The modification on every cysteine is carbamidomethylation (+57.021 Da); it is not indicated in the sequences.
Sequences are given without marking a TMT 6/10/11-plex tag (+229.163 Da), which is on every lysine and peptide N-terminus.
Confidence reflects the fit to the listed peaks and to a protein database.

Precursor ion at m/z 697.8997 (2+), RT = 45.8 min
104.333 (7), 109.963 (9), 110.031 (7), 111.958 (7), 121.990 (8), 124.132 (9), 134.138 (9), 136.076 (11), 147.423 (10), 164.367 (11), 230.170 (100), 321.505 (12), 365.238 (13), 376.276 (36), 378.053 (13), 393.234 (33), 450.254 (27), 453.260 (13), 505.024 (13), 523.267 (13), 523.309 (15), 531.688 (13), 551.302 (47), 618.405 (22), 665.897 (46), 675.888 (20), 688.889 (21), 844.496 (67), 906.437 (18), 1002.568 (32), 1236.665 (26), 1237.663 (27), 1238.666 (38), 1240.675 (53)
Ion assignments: 136.076 imm. Y, 230.170 whole tag, 365.238 a1, 376.276 y1, 393.234 b1, 450.254 b2, 523.309 a3, 551.302 b3, 618.405 y3, 688.889 prec-H2O++, 844.496 y5, 906.437 b6, 1002.568 y7
First choice: YGTPEELK, near certain, 99%
Modified residues: only the fixed ones | Calculated mass: 1393.7859 Da | Intensity explained: 55% | Organism: Felis catus | Neutral mass: 1393.785 Da

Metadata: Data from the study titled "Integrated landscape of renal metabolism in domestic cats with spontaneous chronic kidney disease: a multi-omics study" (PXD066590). The sample analysed here came from Felis catus. Experimental condition: material: kidney medulla. Digestion enzyme: trypsin. Analysis was carried out on Orbitrap Fusion Lumos.